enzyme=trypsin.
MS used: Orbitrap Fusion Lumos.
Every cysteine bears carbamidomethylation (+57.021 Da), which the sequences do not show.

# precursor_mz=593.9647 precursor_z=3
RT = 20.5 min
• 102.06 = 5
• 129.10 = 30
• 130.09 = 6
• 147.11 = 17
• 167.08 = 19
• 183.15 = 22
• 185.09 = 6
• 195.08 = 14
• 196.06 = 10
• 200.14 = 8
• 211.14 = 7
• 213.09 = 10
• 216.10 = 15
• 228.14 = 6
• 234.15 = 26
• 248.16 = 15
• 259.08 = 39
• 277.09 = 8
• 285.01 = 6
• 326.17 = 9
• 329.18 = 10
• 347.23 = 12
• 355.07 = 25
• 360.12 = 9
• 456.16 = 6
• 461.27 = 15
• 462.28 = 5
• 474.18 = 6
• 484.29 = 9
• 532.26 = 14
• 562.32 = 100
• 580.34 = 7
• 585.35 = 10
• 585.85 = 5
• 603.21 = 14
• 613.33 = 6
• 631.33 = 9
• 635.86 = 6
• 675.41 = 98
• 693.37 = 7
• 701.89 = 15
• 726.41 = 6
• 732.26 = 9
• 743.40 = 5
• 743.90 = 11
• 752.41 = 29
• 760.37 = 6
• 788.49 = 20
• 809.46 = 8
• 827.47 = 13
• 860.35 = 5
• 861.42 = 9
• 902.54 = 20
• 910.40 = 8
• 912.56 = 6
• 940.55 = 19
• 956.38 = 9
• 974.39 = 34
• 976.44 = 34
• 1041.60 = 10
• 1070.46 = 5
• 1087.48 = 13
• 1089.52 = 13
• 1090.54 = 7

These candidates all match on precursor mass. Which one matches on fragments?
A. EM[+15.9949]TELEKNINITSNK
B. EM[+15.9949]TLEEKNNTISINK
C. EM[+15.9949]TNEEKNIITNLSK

Candidate C, EM[+15.9949]TNEEKNIITNLSK.

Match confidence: confident
Ion assignments: 147.11 [y1], 234.15 [y2], 347.23 [y3], 461.27 [y4], 562.32 [y5], 675.41 [y6], 788.49 [y7], 902.54 [y8], 580.34 [y10++], 701.89 [y12++], 752.41 [y13++], 277.09 [b2], 129.10 [y1-H2O], 130.09 [y1-NH3], 635.86 [y11-H2O++], 693.37 [y12-NH3++], 743.40 [y13-H2O++], 743.90 [y13-NH3++], 213.09 [b2-CH4SO], 259.08 [b2-H2O], 360.12 [b3-H2O], 603.21 [b5-H2O], 732.26 [b6-H2O], 860.35 [b7-H2O], 974.39 [b8-H2O], 1087.48 [b9-H2O], 102.06 [a1], 200.14 [internal-NI-CO], 216.10 [internal-TN], 228.14 [internal-NI], 329.18 [internal-ITN]